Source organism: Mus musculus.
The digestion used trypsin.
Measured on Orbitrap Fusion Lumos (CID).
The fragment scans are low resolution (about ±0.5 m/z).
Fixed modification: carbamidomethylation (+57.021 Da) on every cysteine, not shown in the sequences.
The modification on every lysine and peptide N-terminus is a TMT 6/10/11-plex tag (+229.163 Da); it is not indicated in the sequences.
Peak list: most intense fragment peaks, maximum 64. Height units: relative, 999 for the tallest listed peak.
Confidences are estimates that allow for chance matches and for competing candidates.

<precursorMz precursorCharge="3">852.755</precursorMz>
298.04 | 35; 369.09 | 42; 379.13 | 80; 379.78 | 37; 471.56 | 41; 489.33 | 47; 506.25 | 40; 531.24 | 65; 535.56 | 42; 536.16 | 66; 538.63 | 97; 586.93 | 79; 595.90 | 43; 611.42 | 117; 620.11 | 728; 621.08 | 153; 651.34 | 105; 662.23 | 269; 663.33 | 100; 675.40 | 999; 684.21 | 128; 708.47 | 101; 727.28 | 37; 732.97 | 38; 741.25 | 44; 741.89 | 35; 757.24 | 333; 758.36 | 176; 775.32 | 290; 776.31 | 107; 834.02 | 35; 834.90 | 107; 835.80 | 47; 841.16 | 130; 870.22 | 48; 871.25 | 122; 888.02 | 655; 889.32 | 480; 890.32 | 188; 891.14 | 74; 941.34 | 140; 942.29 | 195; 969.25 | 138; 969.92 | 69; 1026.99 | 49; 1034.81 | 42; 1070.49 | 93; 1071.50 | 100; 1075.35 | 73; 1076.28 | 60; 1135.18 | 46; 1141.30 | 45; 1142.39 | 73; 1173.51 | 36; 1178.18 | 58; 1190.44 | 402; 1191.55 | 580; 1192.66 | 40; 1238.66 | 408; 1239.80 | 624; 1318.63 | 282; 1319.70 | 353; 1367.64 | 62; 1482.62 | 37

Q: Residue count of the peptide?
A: Number of residues: 19.

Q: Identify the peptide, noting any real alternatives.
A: ETAMINWDQPAEAIHNW(+31.99)IR
Confidence in the match: 90%

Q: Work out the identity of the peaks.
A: 379.13 y5++, 506.25 y3, 531.24 b3, 535.56 y8++, 620.11 y4, 621.08 y4 M+1, 662.23 b4, 663.33 b4 M+1, 684.21 y11++, 708.47 b10++, 741.25 y12++, 757.24 y5, 758.36 y5 M+1, 775.32 b5, 776.31 b5 M+1, 870.22 y6, 871.25 b6-H2O, 889.32 b6, 890.32 b6 M+1, 941.34 y7, 969.25 b15++, 1070.49 y8, 1075.35 b7, 1076.28 b7 M+1, 1135.18 b17++, 1173.51 b8-NH3, 1190.44 b8, 1191.55 b18++, 1238.66 y10, 1318.63 b9

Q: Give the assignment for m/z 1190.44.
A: The ion observed at m/z 1190.44 is b8. It represents the first 8 residues (ETAMINWD), charge 1+.

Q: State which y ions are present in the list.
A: y3, y4, y5, y6, y7, y8, y10, y11 and y12.

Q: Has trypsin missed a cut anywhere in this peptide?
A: None present.

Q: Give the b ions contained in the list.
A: b3, b4, b5, b6, b7, b8, b9, b10, b15, b17 and b18.